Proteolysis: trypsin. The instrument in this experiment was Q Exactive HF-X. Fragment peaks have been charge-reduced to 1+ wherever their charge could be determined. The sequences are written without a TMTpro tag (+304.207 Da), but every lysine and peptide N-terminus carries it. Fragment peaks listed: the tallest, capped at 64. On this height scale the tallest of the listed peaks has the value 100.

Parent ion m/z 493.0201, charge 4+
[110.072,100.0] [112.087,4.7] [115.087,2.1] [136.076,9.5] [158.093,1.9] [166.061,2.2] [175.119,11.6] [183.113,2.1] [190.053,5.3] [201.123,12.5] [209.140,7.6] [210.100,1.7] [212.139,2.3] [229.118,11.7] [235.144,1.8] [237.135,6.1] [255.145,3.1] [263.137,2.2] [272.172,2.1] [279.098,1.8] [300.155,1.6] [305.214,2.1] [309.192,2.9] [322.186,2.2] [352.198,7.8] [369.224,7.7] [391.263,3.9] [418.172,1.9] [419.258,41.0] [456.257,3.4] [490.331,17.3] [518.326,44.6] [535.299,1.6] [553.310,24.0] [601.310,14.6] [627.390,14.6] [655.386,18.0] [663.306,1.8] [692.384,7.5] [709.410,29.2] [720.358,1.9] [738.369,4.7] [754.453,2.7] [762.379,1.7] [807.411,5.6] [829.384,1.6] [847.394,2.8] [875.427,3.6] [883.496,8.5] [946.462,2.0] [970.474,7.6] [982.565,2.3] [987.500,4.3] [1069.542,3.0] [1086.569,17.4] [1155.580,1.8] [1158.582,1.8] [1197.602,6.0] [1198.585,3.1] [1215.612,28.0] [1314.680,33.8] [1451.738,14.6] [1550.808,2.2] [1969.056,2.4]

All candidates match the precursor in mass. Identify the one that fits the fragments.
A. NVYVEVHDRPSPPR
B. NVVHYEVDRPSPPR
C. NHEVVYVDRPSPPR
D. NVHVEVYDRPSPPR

Chosen: D (NVHVEVYDRPSPPR). Counting the matched b and y ions gives 10 for A, 12 for B, 10 for C and 18 for D.

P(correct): 0.99
Fragment assignments: Imm-H at 110.072 | Imm-R-17 at 112.087 | Imm-Y at 136.076 | y1-17 at 158.093 | y1 at 175.119 | int. VE-28 at 201.123 | int. VH-28 at 209.140 | int. VE at 229.118 | int. VH at 237.135 | y2-17 at 255.145 | y2 at 272.172 | int. YD at 279.098 | tag ion at 305.214 | y3-17 at 352.198 | y3 at 369.224 | a1 at 391.263 | b1 at 419.258 | y4 at 456.257 | a2 at 490.331 | b2 at 518.326 | y5-18 at 535.299 | y5 at 553.310 | a3 at 627.390 | b3 at 655.386 | y6-17 at 692.384 | y6 at 709.410 | b4 at 754.453 | y7-17 at 807.411 | b5 at 883.496 | y8-17 at 970.474 | b6 at 982.565 | y8 at 987.500 | y9-17 at 1069.542 | y9 at 1086.569 | y10-18 at 1197.602 | y10-17 at 1198.585 | y10 at 1215.612 | y11 at 1314.680 | y12 at 1451.738 | y13 at 1550.808 | p at 1969.056